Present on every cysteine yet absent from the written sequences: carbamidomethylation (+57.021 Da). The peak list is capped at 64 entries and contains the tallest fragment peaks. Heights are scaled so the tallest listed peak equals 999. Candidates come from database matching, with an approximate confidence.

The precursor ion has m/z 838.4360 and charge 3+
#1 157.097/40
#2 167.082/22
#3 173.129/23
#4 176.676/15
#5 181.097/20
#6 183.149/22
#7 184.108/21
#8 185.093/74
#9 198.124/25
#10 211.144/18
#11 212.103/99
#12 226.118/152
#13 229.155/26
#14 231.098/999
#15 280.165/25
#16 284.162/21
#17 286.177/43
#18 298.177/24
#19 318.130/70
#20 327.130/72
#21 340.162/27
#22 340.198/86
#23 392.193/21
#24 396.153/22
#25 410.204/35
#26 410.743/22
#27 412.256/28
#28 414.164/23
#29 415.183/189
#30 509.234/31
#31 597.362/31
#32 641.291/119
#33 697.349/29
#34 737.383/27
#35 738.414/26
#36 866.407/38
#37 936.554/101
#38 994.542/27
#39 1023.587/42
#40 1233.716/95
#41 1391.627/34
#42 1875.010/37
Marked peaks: 157.097 is int. SP-CO | 167.082 is int. SP-H2O | 183.149 is int. PL-CO | 184.108 is a2 | 185.093 is int. SP | 198.124 is int. PQ-CO | 211.144 is int. PL | 212.103 is b2 | 226.118 is int. PQ | 231.098 is y2 | 280.165 is int. PTV-H2O | 284.162 is int. VSP | 286.177 is int. VVS | 298.177 is int. PTV | 318.130 is y3 | 327.130 is int. PND | 340.162 is int. NPQ | 340.198 is b3 | 410.204 is int. PQPS | 414.164 is int. PNDS | 415.183 is y4 | 597.362 is int. PTVTVV | 641.291 is int. PNDSIN | 738.414 is b7 | 936.554 is b9 | 1023.587 is b10 | 1233.716 is b12
Possible identities: {"PNKPTVTVVSPLPNDSINPQPSPD": "90%"}
PTMs: none
Formula: C110H177N29O38
Calculated monoisotopic mass: 2512.2809 Da
Mass error: +2.1 ppm
Matched intensity: 86%
Backbone bonds with an ion: 9 of 23
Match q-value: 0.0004
Protein's organism: Mus musculus
Observed mass: 2512.286 Da

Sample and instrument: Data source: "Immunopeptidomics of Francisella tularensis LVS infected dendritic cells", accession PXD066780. MHC-II (I-Ab) complexes were immunoprecipitated with Y-3P antibody, acid-eluted and cleaned by SCX and C18 solid-phase extraction. Bacterial pellets were lysed in SDC and digested with Lys-C/trypsin. Nano-LC C18 reversed phase with positive-mode HCD DDA on a Q Exactive. Note that the peptides were measured with no protease digestion. Note that the instrument was Q Exactive.